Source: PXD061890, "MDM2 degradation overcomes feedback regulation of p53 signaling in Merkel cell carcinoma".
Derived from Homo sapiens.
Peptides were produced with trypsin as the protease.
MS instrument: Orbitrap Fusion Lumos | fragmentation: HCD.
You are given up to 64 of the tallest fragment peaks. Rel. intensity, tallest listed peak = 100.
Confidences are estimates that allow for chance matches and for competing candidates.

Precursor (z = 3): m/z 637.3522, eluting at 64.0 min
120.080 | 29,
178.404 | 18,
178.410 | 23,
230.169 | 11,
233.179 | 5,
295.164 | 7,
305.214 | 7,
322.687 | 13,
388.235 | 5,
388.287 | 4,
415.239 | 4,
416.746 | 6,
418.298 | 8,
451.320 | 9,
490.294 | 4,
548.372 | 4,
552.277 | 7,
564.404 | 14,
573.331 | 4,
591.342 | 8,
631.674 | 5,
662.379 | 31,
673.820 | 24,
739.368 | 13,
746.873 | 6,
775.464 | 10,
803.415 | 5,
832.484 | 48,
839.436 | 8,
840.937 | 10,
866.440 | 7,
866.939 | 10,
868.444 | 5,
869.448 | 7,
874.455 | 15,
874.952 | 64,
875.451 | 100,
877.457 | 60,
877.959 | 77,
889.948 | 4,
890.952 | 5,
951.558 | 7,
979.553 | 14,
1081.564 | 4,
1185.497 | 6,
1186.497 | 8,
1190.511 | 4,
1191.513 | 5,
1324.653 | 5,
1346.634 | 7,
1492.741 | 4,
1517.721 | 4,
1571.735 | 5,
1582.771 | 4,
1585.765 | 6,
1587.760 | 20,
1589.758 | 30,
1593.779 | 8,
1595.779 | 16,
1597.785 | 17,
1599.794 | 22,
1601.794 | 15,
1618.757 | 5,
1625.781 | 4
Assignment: unidentified
Precursor neutral mass: 1909.035 Da